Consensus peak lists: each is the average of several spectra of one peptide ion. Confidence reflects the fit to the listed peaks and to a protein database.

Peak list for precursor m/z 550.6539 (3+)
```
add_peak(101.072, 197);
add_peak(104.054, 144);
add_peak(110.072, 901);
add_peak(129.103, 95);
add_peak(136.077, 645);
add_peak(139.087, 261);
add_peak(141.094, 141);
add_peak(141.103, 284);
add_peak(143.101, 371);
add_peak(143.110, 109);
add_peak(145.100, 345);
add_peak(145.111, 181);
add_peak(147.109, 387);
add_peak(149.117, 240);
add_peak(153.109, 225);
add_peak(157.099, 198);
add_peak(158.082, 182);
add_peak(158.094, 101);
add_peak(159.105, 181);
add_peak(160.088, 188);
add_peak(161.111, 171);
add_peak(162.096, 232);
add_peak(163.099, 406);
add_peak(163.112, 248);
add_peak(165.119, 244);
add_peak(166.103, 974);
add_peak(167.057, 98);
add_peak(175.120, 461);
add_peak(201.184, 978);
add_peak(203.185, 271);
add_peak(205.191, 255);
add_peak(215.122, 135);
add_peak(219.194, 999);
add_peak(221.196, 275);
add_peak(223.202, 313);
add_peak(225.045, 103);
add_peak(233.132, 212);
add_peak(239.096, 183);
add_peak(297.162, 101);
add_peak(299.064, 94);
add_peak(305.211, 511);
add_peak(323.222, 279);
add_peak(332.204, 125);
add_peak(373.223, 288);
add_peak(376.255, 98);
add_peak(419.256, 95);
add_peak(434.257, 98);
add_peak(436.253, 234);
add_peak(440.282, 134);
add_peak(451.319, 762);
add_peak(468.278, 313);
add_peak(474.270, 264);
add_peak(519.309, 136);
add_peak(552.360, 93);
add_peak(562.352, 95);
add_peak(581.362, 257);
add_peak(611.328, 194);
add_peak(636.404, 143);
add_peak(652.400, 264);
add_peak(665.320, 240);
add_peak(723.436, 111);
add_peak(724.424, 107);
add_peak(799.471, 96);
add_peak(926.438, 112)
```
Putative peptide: (itraq8)-YLAAQYGQK(itraq8) - 0.99
Source protein: Glutathione S-transferase GstB (gstB, P0ACA7)
Protein's organism: Escherichia coli
Ions assigned:
```
add_peak(101.072, 197) imm Q;
add_peak(104.054, 144) ?;
add_peak(110.072, 901) ?;
add_peak(129.103, 95) ?;
add_peak(136.077, 645) imm Y;
add_peak(139.087, 261) ?;
add_peak(141.094, 141) ?;
add_peak(141.103, 284) ?;
add_peak(143.101, 371) ?;
add_peak(143.110, 109) ?;
add_peak(145.100, 345) ?;
add_peak(145.111, 181) ?;
add_peak(147.109, 387) ?;
add_peak(149.117, 240) ?;
add_peak(153.109, 225) ?;
add_peak(157.099, 198) ?;
add_peak(158.082, 182) ?;
add_peak(158.094, 101) ?;
add_peak(159.105, 181) ?;
add_peak(160.088, 188) ?;
add_peak(161.111, 171) ?;
add_peak(162.096, 232) ?;
add_peak(163.099, 406) ?;
add_peak(163.112, 248) ?;
add_peak(165.119, 244) ?;
add_peak(166.103, 974) ?;
add_peak(167.057, 98) ?;
add_peak(175.120, 461) ?;
add_peak(201.184, 978) ?;
add_peak(203.185, 271) ?;
add_peak(205.191, 255) ?;
add_peak(215.122, 135) ?;
add_peak(219.194, 999) ?;
add_peak(221.196, 275) ?;
add_peak(223.202, 313) ?;
add_peak(225.045, 103) ?;
add_peak(233.132, 212) ?;
add_peak(239.096, 183) ?;
add_peak(297.162, 101) ?;
add_peak(299.064, 94) ?;
add_peak(305.211, 511) whole tag;
add_peak(323.222, 279) ?;
add_peak(332.204, 125) ?;
add_peak(373.223, 288) ?;
add_peak(376.255, 98) ?;
add_peak(419.256, 95) ?;
add_peak(434.257, 98) ?;
add_peak(436.253, 234) ?;
add_peak(440.282, 134) a1;
add_peak(451.319, 762) y1;
add_peak(468.278, 313) b1;
add_peak(474.270, 264) ?;
add_peak(519.309, 136) ?;
add_peak(552.360, 93) ?;
add_peak(562.352, 95) y2-NH3;
add_peak(581.362, 257) b2;
add_peak(611.328, 194) ?;
add_peak(636.404, 143) y3;
add_peak(652.400, 264) b3;
add_peak(665.320, 240) ?;
add_peak(723.436, 111) b4;
add_peak(724.424, 107) ?;
add_peak(799.471, 96) y4;
add_peak(926.438, 112) ?
```

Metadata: Taxon: Escherichia coli. For these spectra the fragmentation method was HCD.